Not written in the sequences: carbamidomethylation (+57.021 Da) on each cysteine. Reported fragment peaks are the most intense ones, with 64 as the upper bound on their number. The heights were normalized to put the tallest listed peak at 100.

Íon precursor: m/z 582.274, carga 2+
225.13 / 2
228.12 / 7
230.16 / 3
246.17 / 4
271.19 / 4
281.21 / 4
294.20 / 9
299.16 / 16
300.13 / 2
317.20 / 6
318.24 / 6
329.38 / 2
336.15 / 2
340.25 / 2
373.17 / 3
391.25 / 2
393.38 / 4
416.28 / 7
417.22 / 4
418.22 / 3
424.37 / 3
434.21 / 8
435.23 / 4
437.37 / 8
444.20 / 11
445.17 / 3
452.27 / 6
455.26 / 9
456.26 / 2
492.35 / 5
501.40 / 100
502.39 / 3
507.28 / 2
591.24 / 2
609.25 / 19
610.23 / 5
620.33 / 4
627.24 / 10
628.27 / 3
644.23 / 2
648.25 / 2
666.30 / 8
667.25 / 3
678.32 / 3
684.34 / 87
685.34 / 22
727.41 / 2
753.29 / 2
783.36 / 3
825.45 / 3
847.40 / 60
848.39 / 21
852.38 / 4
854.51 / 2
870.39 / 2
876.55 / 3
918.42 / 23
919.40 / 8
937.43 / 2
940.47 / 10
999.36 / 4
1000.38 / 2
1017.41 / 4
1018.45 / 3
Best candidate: SGTAYFGSVM[+15.9949]K - 99%
Modified residues: oxidation on M10
Calculated mass: 1162.5329 Da
Bond coverage: 6 of 10
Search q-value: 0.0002
Order not shown by the fragments: S1-T3, G7-V9
Peaks accounted for: 294.20: y2; 684.34: y6; 847.40: y7; 918.42: y8; 246.17: b3; 317.20: b4; 627.24: b6; 870.39: b9; 1017.41: b10; 501.40: y9-H2O^2; 228.12: b3-H2O; 299.16: b4-H2O; 609.25: b6-H2O; 753.29: b8-H2O; 852.38: b9-H2O; 999.36: b10-H2O; 666.30: b7-H2O or y6-H2O; 610.23: b6-H2O iso1; 628.27: b6 iso1; 685.34: y6 iso1; 848.39: y7 iso1; 919.40: y8 iso1; 1000.38: b10-H2O iso1; 1018.45: b10 iso1

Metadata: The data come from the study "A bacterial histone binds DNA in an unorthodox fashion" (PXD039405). The sample: organism: Bdellovibrio bacteriovorus; material: cells; extract: sucrose gradient top fraction (soluble cytosolic proteins); method: LTQ Orbitrap Velos, CID, 120 min stepped gradient. Digestion enzyme: trypsin. The fragmentation method was CID. Fragment masses are of low resolution, good to about 0.5 m/z.